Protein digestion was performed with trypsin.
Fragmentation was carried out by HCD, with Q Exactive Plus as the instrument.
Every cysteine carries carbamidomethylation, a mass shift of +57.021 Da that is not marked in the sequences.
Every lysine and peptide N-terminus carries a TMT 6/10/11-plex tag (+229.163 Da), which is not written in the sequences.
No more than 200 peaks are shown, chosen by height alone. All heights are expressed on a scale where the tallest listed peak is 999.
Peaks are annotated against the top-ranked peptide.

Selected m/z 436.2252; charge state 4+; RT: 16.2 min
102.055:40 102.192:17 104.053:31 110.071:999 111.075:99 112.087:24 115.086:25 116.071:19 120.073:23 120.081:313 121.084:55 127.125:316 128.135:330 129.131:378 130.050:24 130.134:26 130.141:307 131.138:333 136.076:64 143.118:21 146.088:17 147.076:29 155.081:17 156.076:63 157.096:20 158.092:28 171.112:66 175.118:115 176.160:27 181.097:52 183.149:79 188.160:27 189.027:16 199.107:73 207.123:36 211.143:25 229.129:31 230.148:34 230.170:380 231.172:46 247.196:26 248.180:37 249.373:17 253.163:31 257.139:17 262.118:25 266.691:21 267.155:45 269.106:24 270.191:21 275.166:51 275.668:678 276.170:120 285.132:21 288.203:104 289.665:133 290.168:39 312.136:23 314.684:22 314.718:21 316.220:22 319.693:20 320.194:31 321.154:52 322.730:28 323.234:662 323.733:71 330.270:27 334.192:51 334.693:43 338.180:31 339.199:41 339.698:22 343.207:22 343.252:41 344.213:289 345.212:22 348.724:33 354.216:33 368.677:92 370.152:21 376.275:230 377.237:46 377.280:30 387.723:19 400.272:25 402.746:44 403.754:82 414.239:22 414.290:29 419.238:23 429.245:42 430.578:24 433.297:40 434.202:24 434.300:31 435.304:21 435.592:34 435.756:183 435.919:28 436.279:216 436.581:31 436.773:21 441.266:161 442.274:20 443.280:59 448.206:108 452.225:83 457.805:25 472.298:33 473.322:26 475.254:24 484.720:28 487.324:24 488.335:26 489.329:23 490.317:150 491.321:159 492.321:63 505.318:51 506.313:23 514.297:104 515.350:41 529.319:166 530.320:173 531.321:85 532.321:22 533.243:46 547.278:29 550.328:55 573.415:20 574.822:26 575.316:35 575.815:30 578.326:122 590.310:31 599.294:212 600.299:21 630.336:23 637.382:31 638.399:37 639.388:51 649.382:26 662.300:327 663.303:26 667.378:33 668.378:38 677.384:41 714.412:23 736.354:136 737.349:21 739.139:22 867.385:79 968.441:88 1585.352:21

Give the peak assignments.
175.118,y1
338.180,y2
452.225,y3
599.294,y4
736.354,y5
368.677,y5²⁺
867.385,y6
434.202,y6²⁺
968.441,y7
484.720,y7²⁺
533.243,y8²⁺
344.213,b1
441.266,b2
578.326,b3
289.665,b3²⁺
677.384,b4
339.199,b4²⁺
387.723,b5²⁺
158.092,y1-NH3
321.154,y2-NH3
429.245,b6-H2O²⁺
316.220,a1
550.328,a3
370.152,TMH internal
104.053,imm M
110.071,imm H
112.087,imm R-NH3
120.081,imm F
136.076,imm Y
230.170,whole tag
127.125,reporter ion
128.135,reporter ion
129.131,reporter ion
130.134,reporter ion
130.141,reporter ion
131.138,reporter ion
111.075,imm H isotope
121.084,imm F isotope
231.172,whole tag isotope
290.168,b3²⁺ isotope
339.698,b4²⁺ isotope
600.299,y4 isotope

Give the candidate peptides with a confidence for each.
1. NPHVPTMHFNYR (very high, 99%)